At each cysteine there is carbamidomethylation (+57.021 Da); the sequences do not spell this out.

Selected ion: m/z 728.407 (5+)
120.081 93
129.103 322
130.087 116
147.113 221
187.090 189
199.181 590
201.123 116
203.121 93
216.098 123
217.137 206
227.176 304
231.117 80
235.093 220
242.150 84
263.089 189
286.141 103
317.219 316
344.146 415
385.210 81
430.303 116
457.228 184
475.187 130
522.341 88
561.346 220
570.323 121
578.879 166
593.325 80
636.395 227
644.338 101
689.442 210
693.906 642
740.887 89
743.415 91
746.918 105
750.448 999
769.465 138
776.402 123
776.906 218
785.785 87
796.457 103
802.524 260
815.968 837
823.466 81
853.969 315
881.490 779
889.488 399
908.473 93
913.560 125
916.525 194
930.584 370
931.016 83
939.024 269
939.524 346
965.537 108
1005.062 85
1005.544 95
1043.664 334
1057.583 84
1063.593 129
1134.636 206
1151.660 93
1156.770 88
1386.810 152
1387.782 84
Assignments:
| m/z | ion |
|---|---|
| 147.113 | y1 |
| 317.219 | y3 |
| 430.303 | y4 |
| 561.346 | y5 |
| 689.442 | y6 |
| 802.524 | y7 |
| 930.584 | y8 |
| 1043.664 | y9 |
| 522.341 | y9^2+ |
| 578.879 | y10^2+ |
| 636.395 | y11^2+ |
| 1386.810 | y12 |
| 693.906 | y12^2+ |
| 750.448 | y13^2+ |
| 815.968 | y14^2+ |
| 881.490 | y15^2+ |
| 931.016 | y16^2+ |
| 227.176 | b2 |
| 570.323 | b5 |
| 769.465 | b7 |
| 916.525 | b8 |
| 1063.593 | b9 |
| 1134.636 | b10 |
| 746.918 | b13^2+ |
| 796.457 | b14^2+ |
| 853.969 | b15^2+ |
| 889.488 | b16^2+ |
| 593.325 | b16^3+ |
| 939.024 | b17^2+ |
| 129.103 | y1-H2O |
| 130.087 | y1-NH3 |
| 913.560 | y8-NH3 |
| 199.181 | a2 |
| 201.123 | internal IS |
| 203.121 | internal MV-CO |
| 216.098 | internal SQ |
| 231.117 | internal MV |
| 235.093 | internal MM-CO |
| 242.150 | internal LQ |
| 263.089 | internal MM |
| 286.141 | internal VDA |
| 344.146 | internal LDD |
| 385.210 | internal VVDA |
| 457.228 | internal LDDL |
| 475.187 | internal MLDD |
| 120.081 | Imm-F |
| 939.524 | b17^2+ isotope |
Likeliest peptide: LISQQKAFFAKMVVDAVMMLDDLLQLKMIGIK
Est. probability: 0.99
Modified residues: none
Share of listed intensity explained: 86%
Bonds covered: 24 of 31
Protein match: T-complex protein 1 subunit eta (CCT7, Q99832)
Protein's organism: Homo sapiens
Stretches of unproven order: S3-Q5, K6-A7, K11-V13, G30-I31

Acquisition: Organism of origin: Homo sapiens. Protein digestion was performed with trypsin. The data were collected using HCD fragmentation.